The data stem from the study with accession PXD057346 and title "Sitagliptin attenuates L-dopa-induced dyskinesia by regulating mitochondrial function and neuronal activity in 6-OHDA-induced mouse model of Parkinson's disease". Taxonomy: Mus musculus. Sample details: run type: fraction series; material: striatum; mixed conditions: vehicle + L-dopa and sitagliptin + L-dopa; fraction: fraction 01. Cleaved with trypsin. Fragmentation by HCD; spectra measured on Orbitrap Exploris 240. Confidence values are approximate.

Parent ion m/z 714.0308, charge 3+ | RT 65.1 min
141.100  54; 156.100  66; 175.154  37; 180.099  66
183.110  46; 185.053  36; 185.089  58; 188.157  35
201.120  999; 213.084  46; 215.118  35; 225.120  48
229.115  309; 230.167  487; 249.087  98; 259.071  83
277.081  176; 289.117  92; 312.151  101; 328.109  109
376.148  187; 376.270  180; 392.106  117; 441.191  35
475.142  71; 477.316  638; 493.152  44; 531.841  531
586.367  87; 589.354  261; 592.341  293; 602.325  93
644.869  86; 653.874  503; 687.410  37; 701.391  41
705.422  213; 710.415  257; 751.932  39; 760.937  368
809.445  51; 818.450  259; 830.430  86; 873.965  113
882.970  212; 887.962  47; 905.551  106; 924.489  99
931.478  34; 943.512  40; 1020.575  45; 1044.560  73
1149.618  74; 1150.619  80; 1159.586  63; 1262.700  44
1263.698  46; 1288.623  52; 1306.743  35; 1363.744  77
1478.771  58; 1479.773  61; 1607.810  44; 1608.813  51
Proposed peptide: DIM[+15.9949]EDTIEDK[+229.1629]LDTK[+229.1629]
Probability correct: 99%
Modifications: oxidation on M3, a TMT 6/10/11-plex tag on K10 and a TMT 6/10/11-plex tag on K14
Elemental formula: C85[13C]8H156N18[15N]2O34S
Calculated monoisotopic mass: 2139.1023 Da
Mass error: -14.8 ppm
Matched intensity: 78%
Bonds covered: 12 of 13
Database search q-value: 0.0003
Protein's organism: Mus musculus
Annotated peaks: 201.120 [a2], 229.115 [b2], 230.167 [cleaved tag], 249.087 [M[+15.9949]E-CO internal], 259.071 [M[+15.9949]E-H2O internal], 277.081 [M[+15.9949]E internal], 312.151 [b3-CH4SO], 376.148 [b3], 376.270 [y1], 392.106 [M[+15.9949]ED internal], 441.191 [b4-CH4SO], 477.316 [y2], 493.152 [M[+15.9949]EDT internal], 531.841 [y5++], 586.367 [DK[+229.1629]L internal], 589.354 [y6++], 592.341 [y3], 602.325 [EDK[+229.1629] internal], 644.869 [y7-H2O++], 653.874 [y7++], 687.410 [y4-H2O], 701.391 [DK[+229.1629]LD internal], 705.422 [y4], 710.415 [y8++], 751.932 [y9-H2O++], 760.937 [y9++], 809.445 [y10-H2O++], 818.450 [y10++], 873.965 [y11-H2O++], 882.970 [y11++], 1306.743 [y7]